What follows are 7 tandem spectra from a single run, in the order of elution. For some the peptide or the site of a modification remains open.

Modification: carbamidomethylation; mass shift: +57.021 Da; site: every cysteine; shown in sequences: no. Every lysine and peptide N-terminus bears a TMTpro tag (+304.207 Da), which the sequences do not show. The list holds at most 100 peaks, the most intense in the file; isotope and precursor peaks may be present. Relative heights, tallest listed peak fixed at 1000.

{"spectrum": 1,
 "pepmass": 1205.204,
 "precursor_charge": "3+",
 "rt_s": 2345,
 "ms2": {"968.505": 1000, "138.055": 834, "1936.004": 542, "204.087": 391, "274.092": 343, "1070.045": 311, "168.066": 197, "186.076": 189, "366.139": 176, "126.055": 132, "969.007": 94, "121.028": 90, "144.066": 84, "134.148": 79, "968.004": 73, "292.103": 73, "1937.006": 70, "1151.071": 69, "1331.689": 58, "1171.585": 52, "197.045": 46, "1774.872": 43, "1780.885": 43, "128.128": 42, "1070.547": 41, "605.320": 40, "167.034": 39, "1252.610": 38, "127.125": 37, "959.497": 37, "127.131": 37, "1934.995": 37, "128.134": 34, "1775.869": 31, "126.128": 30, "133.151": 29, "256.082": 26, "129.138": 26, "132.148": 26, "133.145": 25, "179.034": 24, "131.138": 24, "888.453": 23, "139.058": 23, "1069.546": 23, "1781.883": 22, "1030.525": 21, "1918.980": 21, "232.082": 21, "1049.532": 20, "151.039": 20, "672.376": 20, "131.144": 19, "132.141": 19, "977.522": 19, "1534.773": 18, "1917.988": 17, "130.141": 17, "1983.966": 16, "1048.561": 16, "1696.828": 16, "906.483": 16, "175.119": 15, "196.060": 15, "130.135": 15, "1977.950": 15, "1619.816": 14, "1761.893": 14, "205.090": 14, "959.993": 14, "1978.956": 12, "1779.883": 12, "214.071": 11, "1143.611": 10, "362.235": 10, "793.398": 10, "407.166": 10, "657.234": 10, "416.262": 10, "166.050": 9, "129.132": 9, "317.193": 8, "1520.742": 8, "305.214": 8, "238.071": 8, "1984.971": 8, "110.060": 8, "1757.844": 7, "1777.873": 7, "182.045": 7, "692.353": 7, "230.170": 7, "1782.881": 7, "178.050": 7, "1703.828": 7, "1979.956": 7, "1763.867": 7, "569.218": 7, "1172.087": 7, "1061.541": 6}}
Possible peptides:
- GQDSTIAASEQQVAAR with O-linked sugar of composition HexNAc3Hex3NeuAc2 (+1677.587 Da) (unlocalised) (90%)
Fragment assignments:
968.505: Y0(2+)
138.055: HexNAc fragment
1936.004: Y0
204.087: HexNAc
274.092: NeuAc-H2O
1070.045: Y1(2+)
168.066: HexNAc-2H2O
186.076: HexNAc-H2O
366.139: HexHexNAc
969.007: Y0(2+) 13C
144.066: HexNAc fragment
134.148: tag reporter
292.103: NeuAc
1937.006: Y0 13C
1331.689: y13
128.128: tag reporter
1070.547: Y1(2+) 13C
605.320: b3
127.125: tag reporter
959.497: y9
127.131: tag reporter
128.134: tag reporter
126.128: tag reporter
133.151: tag reporter
129.138: tag reporter
132.148: tag reporter
133.145: tag reporter
131.138: tag reporter
888.453: y8
139.058: HexNAc fragment 13C
1030.525: y10
672.376: y6
131.144: tag reporter
132.141: tag reporter
977.522: b7
130.141: tag reporter
1048.561: b8
906.483: b6
175.119: y1
130.135: tag reporter
1619.816: b13
1761.893: b15
205.090: HexNAc 13C
1143.611: y11
362.235: b1
793.398: b5
129.132: tag reporter
305.214: whole tag

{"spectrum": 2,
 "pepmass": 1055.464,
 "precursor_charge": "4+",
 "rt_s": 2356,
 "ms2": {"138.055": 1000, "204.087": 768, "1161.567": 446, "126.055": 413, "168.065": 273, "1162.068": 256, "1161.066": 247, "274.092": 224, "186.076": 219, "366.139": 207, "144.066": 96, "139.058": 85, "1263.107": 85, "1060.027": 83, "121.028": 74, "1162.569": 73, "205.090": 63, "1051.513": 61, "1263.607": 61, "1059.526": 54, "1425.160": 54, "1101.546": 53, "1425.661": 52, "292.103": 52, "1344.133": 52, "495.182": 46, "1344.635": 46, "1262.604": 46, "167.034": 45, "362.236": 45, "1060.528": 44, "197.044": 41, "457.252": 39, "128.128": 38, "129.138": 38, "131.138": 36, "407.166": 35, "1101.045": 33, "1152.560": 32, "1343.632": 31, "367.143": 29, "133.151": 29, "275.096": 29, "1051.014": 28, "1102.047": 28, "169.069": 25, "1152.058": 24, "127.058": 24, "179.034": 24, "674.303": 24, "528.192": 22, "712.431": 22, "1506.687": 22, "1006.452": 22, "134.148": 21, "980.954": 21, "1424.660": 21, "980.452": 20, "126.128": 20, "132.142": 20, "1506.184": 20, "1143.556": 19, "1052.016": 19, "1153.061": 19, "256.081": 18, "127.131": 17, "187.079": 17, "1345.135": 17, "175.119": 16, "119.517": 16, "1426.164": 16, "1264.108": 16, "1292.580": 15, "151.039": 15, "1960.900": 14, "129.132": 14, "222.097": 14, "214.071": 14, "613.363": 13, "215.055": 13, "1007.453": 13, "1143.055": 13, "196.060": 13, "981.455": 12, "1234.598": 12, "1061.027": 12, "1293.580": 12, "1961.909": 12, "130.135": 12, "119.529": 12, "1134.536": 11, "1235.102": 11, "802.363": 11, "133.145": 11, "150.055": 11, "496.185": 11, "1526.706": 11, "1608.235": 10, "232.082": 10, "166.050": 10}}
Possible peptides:
- GPPGVNGTQGFQGCPGQR with an N-glycan of about 2101 Da, composition not settled (90%)
Fragment assignments:
138.055: HexNAc fragment
204.087: HexNAc
1161.567: Y1(2+) 13C
168.065: HexNAc-2H2O
1162.068: Y1(2+) 13C2
1161.066: Y1(2+)
274.092: NeuAc-H2O
186.076: HexNAc-H2O
366.139: HexHexNAc
144.066: HexNAc fragment
139.058: HexNAc fragment 13C
1263.107: Y2(2+) 13C
1060.027: Y0(2+) 13C
1162.569: Y1(2+) 13C3
205.090: HexNAc 13C
1263.607: Y2(2+) 13C2
1059.526: Y0(2+)
1425.160: Y4(2+) 13C
1425.661: Y4(2+) 13C2
292.103: NeuAc
1344.133: Y3(2+) 13C
1344.635: Y3(2+) 13C2
1262.604: Y2(2+)
362.236: b1
1060.528: Y0(2+) 13C2
457.252: y4
128.128: tag reporter
129.138: tag reporter
131.138: tag reporter
1343.632: Y3(2+)
367.143: HexHexNAc 13C
133.151: tag reporter
275.096: NeuAc-H2O 13C
169.069: HexNAc-2H2O 13C
674.303: y6
528.192: Hex2HexNAc
712.431: b5
1006.452: y9
134.148: tag reporter
1424.660: Y4(2+)
126.128: tag reporter
132.142: tag reporter
127.131: tag reporter
187.079: HexNAc-H2O 13C
1345.135: Y3(2+) 13C3
175.119: y1
1426.164: Y4(2+) 13C3
1264.108: Y2(2+) 13C3
1292.580: y12
129.132: tag reporter
613.363: b4
1007.453: y9 13C
1061.027: Y0(2+) 13C3
1293.580: y12 13C
130.135: tag reporter
802.363: y7
133.145: tag reporter

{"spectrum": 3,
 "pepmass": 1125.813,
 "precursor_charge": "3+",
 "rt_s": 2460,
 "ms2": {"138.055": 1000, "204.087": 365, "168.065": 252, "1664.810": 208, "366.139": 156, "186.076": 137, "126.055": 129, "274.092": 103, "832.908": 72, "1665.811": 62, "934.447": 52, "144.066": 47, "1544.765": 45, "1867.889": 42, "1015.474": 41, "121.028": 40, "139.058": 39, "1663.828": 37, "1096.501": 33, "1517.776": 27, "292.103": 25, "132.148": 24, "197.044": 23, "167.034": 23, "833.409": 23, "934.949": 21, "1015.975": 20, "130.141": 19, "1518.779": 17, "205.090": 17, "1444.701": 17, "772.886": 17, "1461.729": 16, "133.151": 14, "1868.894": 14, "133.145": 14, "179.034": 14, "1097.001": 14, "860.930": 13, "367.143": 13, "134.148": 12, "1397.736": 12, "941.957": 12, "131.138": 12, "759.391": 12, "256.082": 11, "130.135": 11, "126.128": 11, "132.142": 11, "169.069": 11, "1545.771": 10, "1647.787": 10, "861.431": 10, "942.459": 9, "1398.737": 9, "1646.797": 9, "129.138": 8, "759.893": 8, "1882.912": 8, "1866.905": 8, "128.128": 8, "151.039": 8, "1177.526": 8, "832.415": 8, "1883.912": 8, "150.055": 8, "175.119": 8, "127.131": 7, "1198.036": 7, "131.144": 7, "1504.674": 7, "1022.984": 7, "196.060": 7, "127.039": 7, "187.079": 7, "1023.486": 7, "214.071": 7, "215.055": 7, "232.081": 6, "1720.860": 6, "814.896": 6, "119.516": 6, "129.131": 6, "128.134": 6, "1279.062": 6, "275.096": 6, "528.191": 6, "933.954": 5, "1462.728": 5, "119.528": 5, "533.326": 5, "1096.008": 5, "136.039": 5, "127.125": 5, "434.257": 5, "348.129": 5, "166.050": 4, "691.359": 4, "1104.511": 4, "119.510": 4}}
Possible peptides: not identified

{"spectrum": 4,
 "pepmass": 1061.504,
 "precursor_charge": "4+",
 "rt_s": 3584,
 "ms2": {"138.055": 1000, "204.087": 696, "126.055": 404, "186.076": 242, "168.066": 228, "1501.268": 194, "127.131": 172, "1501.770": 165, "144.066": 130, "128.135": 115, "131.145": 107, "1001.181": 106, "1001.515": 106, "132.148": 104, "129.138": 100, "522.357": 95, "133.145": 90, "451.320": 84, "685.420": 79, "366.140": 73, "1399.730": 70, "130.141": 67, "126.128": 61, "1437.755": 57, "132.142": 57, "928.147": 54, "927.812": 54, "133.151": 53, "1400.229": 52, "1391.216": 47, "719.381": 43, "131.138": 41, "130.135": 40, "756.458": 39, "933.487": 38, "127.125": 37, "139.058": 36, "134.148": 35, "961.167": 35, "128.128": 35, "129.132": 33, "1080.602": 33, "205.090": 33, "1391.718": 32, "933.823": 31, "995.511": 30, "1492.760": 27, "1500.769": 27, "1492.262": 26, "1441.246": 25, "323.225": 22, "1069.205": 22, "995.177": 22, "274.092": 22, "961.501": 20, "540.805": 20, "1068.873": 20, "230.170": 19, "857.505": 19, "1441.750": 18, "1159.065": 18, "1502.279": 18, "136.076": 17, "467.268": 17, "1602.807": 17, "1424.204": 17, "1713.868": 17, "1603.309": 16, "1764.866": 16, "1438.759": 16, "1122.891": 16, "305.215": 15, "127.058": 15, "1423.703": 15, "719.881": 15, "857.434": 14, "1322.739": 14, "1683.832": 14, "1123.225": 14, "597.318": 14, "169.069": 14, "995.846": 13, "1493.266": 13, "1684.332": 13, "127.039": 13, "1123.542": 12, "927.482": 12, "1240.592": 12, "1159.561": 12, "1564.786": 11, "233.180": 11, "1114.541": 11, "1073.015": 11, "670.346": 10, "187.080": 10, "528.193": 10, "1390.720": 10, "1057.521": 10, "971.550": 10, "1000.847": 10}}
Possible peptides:
- YELRVDLEDFENNTAYAK, glycosylated (about 1445 Da of glycan, composition uncertain) (90%)
Fragment assignments:
138.055: HexNAc fragment
204.087: HexNAc
186.076: HexNAc-H2O
168.066: HexNAc-2H2O
1501.268: Y1(2+)
127.131: tag reporter
1501.770: Y1(2+) 13C
144.066: HexNAc fragment
128.135: tag reporter
131.145: tag reporter
1001.181: Y1(3+)
1001.515: Y1(3+) 13C
132.148: tag reporter
129.138: tag reporter
522.357: y2
133.145: tag reporter
451.320: y1
685.420: y3
366.140: HexHexNAc
1399.730: Y0(2+)
130.141: tag reporter
126.128: tag reporter
1437.755: b9
132.142: tag reporter
133.151: tag reporter
1400.229: Y0(2+) 13C
719.381: b9(2+)
131.138: tag reporter
130.135: tag reporter
756.458: y4
933.487: Y0(3+)
127.125: tag reporter
139.058: HexNAc fragment 13C
134.148: tag reporter
128.128: tag reporter
129.132: tag reporter
1080.602: b6
205.090: HexNAc 13C
933.823: Y0(3+) 13C
1069.205: Y2(3+) 13C
540.805: b6(2+)
1068.873: Y2(3+)
857.505: y5
1502.279: Y1(2+) 13C2
136.076: immonium Y
1602.807: Y2(2+)
1713.868: b11
1603.309: Y2(2+) 13C
1764.866: Y4(2+)
1438.759: b9 13C
1122.891: Y3(3+)
305.215: whole tag
719.881: b9(2+) 13C
857.434: b11(2+)
1322.739: b8
1683.832: Y3(2+)
1123.225: Y3(3+) 13C
597.318: b2
169.069: HexNAc-2H2O 13C
1684.332: Y3(2+) 13C
187.080: HexNAc-H2O 13C
528.193: Hex2HexNAc

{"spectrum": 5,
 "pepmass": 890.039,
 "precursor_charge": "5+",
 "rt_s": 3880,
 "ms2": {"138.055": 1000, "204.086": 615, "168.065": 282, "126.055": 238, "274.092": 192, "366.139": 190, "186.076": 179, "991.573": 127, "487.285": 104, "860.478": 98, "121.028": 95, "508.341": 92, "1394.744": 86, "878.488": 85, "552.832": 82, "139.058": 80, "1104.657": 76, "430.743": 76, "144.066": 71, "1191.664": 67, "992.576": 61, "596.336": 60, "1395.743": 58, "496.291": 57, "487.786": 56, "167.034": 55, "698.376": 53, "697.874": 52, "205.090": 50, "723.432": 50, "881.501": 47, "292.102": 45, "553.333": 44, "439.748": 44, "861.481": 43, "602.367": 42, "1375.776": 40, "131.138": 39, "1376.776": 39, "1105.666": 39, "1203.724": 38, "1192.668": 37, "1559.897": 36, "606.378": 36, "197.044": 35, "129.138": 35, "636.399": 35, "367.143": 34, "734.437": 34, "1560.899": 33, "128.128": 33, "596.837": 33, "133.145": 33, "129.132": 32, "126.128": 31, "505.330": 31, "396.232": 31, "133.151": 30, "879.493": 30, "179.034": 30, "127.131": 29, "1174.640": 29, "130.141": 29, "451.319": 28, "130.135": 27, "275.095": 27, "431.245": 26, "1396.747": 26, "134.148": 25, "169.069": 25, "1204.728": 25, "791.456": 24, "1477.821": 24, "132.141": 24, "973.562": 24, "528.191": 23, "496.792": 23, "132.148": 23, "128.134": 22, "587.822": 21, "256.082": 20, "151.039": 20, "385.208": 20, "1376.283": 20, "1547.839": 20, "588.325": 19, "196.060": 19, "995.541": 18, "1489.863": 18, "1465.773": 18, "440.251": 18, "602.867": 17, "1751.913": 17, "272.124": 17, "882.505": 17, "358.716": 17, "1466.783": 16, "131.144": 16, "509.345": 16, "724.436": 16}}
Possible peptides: no reliable match

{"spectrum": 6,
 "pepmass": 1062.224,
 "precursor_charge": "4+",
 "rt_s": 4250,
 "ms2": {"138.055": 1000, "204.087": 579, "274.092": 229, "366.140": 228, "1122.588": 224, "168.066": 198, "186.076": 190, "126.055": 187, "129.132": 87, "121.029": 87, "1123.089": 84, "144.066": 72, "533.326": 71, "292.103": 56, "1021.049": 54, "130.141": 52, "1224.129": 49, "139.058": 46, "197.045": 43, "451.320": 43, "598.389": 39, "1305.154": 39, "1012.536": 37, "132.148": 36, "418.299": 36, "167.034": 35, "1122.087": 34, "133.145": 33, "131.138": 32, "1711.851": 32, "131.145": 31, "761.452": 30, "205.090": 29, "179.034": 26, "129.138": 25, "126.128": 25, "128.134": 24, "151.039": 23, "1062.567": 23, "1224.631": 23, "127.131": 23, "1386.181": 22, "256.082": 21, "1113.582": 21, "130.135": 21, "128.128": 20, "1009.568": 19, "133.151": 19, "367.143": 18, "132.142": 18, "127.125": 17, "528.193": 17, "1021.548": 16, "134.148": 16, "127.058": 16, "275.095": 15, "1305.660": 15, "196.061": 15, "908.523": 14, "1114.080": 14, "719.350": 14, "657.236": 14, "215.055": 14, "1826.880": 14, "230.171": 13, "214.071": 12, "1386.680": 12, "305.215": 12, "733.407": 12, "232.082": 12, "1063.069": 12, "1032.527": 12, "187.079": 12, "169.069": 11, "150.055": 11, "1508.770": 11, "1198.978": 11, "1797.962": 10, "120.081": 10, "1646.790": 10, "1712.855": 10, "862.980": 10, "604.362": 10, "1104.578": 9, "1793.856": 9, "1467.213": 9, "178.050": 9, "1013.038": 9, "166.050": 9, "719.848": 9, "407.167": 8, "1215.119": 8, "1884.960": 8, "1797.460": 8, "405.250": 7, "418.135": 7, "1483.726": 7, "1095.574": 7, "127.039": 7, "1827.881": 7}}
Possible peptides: none found

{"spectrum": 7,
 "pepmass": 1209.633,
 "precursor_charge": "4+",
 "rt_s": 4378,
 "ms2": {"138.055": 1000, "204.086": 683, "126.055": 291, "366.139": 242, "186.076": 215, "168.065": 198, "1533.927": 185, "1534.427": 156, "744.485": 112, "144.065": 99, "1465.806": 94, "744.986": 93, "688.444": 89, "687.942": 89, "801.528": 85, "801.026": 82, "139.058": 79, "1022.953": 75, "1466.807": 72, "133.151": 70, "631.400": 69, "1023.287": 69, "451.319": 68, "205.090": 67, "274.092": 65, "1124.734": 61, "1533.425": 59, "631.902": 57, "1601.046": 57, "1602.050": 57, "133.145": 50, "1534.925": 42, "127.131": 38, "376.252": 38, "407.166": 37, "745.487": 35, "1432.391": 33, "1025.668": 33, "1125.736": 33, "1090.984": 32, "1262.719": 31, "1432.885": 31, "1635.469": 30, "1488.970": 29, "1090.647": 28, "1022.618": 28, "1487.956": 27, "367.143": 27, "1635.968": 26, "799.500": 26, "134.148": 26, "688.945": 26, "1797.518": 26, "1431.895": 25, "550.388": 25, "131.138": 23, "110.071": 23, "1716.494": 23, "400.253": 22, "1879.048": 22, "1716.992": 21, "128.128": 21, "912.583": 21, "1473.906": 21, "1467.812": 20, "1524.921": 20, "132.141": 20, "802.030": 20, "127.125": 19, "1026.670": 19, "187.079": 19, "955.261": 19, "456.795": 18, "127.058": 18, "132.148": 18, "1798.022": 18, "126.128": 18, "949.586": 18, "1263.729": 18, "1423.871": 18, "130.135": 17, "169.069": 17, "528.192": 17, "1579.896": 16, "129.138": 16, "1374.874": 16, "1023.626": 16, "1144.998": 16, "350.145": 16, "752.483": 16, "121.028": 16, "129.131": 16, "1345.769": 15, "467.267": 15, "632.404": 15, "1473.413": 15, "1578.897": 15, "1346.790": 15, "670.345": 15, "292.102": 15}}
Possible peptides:
- APLGGVILVHLIIPGLNETTVK plus an N-glycan near 1972 Da; its composition is open, taking the precursor as the M+1 isotope peak (90%)
Fragment assignments:
138.055: HexNAc fragment
204.086: HexNAc
366.139: HexHexNAc
186.076: HexNAc-H2O
168.065: HexNAc-2H2O
1533.927: Y1(2+) 13C
1534.427: Y1(2+) 13C2
744.485: b12(2+)
144.065: HexNAc fragment
744.986: b12(2+) 13C
688.444: b11(2+) 13C
687.942: b11(2+)
801.528: b13(2+) 13C
801.026: b13(2+)
139.058: HexNAc fragment 13C
1022.953: Y1(3+) 13C
133.151: tag reporter
631.400: b10(2+)
1023.287: Y1(3+) 13C2
451.319: y1
205.090: HexNAc 13C
1124.734: b9
1533.425: Y1(2+)
631.902: b10(2+) 13C
1601.046: b13
1602.050: b13 13C
133.145: tag reporter
1534.925: Y1(2+) 13C3
127.131: tag reporter
376.252: b1
745.487: b12(2+) 13C2
1432.391: Y0(2+) 13C
1025.668: b8
1125.736: b9 13C
1262.719: y9
1432.885: Y0(2+) 13C2
1488.970: b12 13C
1090.647: y7-18
1022.618: Y1(3+)
1487.956: b12
367.143: HexHexNAc 13C
799.500: b6
134.148: tag reporter
688.945: b11(2+) 13C2
1431.895: Y0(2+)
550.388: y2
131.138: tag reporter
110.071: immonium H
128.128: tag reporter
912.583: b7
132.141: tag reporter
802.030: b13(2+) 13C2
127.125: tag reporter
1026.670: b8 13C
187.079: HexNAc-H2O 13C
132.148: tag reporter
126.128: tag reporter
1263.729: y9 13C
130.135: tag reporter
169.069: HexNAc-2H2O 13C
528.192: Hex2HexNAc
129.138: tag reporter
1374.874: b11
1023.626: Y1(3+) 13C3
752.483: y4
129.131: tag reporter
632.404: b10(2+) 13C2

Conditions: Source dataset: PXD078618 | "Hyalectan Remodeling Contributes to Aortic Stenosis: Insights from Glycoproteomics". Sample organism: Homo sapiens. Guanidine HCl extracts of valve leaflets; reduction, alkylation, trypsin/LysC digestion, C18 cleanup, TMTpro 16plex labelling, HILIC-Z glycopeptide enrichment into 16 fractions; nanoLC C18 on Orbitrap Ascend with HCD-alt-EThcD. enzyme=trypsin. MS instrument: Orbitrap Ascend | fragmentation: HCD.